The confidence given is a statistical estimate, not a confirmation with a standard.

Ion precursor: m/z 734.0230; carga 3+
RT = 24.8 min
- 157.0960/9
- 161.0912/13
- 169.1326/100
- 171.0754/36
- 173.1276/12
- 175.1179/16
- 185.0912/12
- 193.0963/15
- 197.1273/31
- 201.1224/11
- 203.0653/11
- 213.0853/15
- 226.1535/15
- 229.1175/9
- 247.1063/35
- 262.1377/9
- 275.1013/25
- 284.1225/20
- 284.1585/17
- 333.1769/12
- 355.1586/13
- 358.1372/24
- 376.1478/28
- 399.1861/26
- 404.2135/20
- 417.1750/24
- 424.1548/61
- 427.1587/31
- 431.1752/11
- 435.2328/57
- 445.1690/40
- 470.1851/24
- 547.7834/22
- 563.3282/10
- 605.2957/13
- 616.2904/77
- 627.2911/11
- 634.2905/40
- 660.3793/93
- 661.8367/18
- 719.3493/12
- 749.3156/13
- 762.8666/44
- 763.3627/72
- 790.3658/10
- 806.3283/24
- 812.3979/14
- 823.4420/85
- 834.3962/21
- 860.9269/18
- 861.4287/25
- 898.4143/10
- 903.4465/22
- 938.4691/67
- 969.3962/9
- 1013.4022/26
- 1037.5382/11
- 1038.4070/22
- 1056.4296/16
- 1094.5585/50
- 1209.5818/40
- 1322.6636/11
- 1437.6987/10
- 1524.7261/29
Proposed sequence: QYTSPVSDLDGVDYPKPYR
Confidence in the match: firm, 99%
Molecular formula: C99H146N24O33
Precursor mass error: -0.6 ppm
Matched intensity: 60%
Bond coverage: 14 of 18
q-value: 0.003
Specificity: one end was not made by the enzyme
Annotation:
157.0960  int GV
169.1326  int PV-CO
175.1179  y1
185.0912  int SP
197.1273  int PV
201.1224  int DL-CO
203.0653  int SD
226.1535  int PK
229.1175  int DL
275.1013  b2-NH3
284.1585  int SPV
376.1478  b3-NH3
399.1861  int PVSD
431.1752  int SDLD
435.2328  y3
547.7834  y9^2+
563.3282  y4
605.2957  y10^2+
627.2911  int PVSDLD
660.3793  y5
661.8367  y11^2+
719.3493  y12^2+
762.8666  y13^2+
763.3627  b7
812.3979  y14^2+
823.4420  y6
860.9269  y15^2+
861.4287  y15^2+ iso1
938.4691  y7
1037.5382  y8
1094.5585  y9
1209.5818  y10
1322.6636  y11
1437.6987  y12
1524.7261  y13

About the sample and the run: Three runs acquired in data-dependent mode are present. The sample was digested using trypsin. The fragmentation method was HCD.